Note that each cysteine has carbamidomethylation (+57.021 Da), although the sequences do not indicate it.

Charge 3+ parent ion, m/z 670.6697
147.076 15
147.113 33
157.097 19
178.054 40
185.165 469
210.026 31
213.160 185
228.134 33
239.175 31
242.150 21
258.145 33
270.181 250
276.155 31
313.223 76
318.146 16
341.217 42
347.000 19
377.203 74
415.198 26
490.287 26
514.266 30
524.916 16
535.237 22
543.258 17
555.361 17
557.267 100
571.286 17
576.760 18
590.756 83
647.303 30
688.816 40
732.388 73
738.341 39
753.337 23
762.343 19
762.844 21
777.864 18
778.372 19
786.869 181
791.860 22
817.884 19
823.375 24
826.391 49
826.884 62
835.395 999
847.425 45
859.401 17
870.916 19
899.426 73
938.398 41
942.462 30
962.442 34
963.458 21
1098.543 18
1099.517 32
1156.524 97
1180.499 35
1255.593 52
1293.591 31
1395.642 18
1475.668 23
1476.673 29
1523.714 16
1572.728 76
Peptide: LVGAPPGYVGHDDGGQLTEK
Reliability: 99%
Other possibilities: none
Modified residues: none | Calculated monoisotopic mass: 2008.9854 Da | Precursor mass error: +0.9 ppm | Bonds covered: 13 of 19 | Organism: Staphylococcus aureus | Observed mass: 2008.987 Da | Stretches of unproven order: L1-V2, G7-Y8, G10-H11, G14-Q16
Peaks accounted for: [(147.113, "y1"), (276.155, "y2"), (377.203, "y3"), (490.287, "y4"), (732.388, "y7"), (962.442, "y9"), (1156.524, "y11"), (1255.593, "y12"), (1475.668, "y14"), (738.341, "y14^2"), (1572.728, "y15"), (786.869, "y15^2"), (835.395, "y16^2"), (870.916, "y17^2"), (899.426, "y18^2"), (213.160, "b2"), (270.181, "b3"), (341.217, "b4"), (258.145, "y2-H2O"), (777.864, "y15-H2O^2"), (826.391, "y16-H2O^2"), (826.884, "y16-NH3^2"), (185.165, "a2"), (313.223, "a4"), (157.097, "internal VG"), (228.134, "internal VGA"), (242.150, "internal QL"), (318.146, "internal PGY"), (415.198, "internal PPGY"), (514.266, "internal PPGYV"), (571.286, "internal PPGYVG"), (778.372, "y15-H2O^2 13C"), (1476.673, "y14 13C")]

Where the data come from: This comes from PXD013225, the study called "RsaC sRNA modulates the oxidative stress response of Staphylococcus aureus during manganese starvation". Sample organism: Staphylococcus aureus. Cytoplasmic protein extracts from cells grown 6 h, trypsin digestion, label-free spectral count nanoLC-MS/MS (TripleTOF 5600 or Q Exactive), in triplicate. Recorded for this sample: material: cytoplasmic proteins; method: label-free nanoLC-MS/MS. Proteins were subjected to digestion with trypsin.